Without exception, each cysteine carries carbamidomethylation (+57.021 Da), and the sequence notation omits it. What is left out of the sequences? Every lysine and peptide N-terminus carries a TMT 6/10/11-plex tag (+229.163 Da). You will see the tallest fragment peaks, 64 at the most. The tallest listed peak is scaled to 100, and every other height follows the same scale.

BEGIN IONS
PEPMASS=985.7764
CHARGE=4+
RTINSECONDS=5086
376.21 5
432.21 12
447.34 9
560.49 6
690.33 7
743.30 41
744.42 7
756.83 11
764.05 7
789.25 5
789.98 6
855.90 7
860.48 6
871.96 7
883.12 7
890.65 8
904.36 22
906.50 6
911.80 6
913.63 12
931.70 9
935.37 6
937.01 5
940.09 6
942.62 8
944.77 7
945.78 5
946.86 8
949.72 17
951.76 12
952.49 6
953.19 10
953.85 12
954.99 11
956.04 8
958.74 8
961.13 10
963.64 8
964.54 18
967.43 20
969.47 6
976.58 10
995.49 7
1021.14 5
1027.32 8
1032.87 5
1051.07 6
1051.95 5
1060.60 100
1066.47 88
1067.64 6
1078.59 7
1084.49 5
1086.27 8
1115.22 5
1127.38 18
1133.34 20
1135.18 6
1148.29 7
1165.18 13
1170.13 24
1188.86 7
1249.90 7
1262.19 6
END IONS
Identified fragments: y1 = 376.21, b2 = 432.21, y2 = 447.34, y3 = 560.49, b5 = 743.30, b5 M+1 = 744.42, y6 = 860.48, y17++ = 958.74, y24-H2O+++ = 1060.60, y24+++ = 1066.47, b14++ = 1135.18
Best hit: SDPVDPDKEPEKEDVSASGPSPEATQLAK, near certain, 99%
Mods: only the fixed ones; Bonds covered: 8 of 28; Protein match: Msx2-interacting protein (SPEN, Q96T58); Position in protein: 2139-2167; Protein's organism: Homo sapiens; Neutral mass: 3939.076 Da; Stretches of unproven order: S1-D2, P3-D5, P6-K12, E13-D14, V15-E23, A24-Q26

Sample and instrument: The material is from Homo sapiens. Conditions of this sample: run type: fraction series; material: hiPSC-derived pancreatic endocrine cells and adult pancreatic islets (mixed in TMT pool); extract: basic pH reversed-phase peptide fraction. The peptides come from proteins digested with trypsin. Run on Orbitrap Fusion, fragmented with CID. Fragments were measured at unit resolution, so match them within 0.5 m/z.